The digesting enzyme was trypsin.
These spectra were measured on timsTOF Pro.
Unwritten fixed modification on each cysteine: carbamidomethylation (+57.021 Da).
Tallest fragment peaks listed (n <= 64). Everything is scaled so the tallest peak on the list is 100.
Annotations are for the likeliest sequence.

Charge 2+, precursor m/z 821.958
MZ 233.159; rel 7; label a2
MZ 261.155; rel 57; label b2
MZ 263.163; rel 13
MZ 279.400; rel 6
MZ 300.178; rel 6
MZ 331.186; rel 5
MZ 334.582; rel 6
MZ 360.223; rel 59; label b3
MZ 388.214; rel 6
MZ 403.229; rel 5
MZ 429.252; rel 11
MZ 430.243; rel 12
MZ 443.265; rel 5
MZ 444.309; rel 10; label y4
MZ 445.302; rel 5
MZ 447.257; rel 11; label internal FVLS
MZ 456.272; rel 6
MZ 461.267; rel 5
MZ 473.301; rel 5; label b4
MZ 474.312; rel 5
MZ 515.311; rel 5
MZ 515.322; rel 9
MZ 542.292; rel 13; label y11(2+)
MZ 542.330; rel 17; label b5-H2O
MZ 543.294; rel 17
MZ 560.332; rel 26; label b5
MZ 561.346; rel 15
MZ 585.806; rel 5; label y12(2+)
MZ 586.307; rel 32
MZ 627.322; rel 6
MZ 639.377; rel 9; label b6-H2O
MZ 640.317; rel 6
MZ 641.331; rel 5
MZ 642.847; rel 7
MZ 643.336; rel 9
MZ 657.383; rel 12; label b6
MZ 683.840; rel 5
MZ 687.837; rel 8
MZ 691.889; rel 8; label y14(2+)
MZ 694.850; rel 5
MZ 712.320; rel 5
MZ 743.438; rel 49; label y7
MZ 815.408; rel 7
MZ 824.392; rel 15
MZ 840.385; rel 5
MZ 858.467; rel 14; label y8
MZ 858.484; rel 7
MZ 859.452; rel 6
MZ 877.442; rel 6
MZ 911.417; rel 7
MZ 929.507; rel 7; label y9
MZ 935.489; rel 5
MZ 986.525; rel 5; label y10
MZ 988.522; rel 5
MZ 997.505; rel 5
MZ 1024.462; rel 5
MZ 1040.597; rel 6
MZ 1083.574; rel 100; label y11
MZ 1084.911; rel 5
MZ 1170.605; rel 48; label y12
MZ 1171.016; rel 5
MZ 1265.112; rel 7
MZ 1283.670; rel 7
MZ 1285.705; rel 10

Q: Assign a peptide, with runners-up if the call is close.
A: IFVLSPGADPMAALLK
Certainty: 99%

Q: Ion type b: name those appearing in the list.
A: b2, b3, b4, b5 and b6.

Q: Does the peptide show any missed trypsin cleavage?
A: The peptide contains none.